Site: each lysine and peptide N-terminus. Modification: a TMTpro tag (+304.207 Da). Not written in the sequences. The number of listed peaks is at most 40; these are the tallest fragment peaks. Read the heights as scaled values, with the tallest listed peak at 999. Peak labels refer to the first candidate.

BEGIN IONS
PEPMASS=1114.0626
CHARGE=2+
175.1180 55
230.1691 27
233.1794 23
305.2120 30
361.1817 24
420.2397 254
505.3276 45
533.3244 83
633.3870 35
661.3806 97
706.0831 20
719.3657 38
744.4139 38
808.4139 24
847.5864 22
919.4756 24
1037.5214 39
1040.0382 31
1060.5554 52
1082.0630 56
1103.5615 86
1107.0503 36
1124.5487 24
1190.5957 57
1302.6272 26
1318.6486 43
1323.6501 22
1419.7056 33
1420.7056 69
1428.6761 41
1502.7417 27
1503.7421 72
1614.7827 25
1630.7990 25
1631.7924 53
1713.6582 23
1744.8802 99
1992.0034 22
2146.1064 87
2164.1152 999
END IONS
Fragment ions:
y1	175.1180
whole tag	305.2120
y3	361.1817
b1	420.2397
a2	505.3276
b2	533.3244
a3	633.3870
b3	661.3806
y7	719.3657
b4-CH4SO	744.4139
b4	808.4139
y9	919.4756
b6	1037.5214
b7-CH4SO	1060.5554
parent-CH4SO++	1082.0630
y11	1103.5615
b7	1124.5487
y12	1190.5957
y13	1318.6486
y14	1419.7056
y15-CH4SO	1502.7417
y16-CH4SO	1630.7990
Sequence: DIQM(ox)TQSPSSLSASLGER (firm)
Modifications: oxidation on M4
Calculated mass: 2226.1123 Da
Matched intensity: 41%
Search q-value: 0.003
Observed mass: 2226.111 Da
Order not shown by the fragments: P8-S9, S10-L11, S12-L15, G16-E17

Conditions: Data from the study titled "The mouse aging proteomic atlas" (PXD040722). Taxonomy: Mus musculus. Conditions of this sample: strain: C57BL/6J; genotype: wild type; mixed in run: ages 6, 15, 24 and 30 months. Digestion: trypsin. Instrument = Orbitrap Fusion Lumos.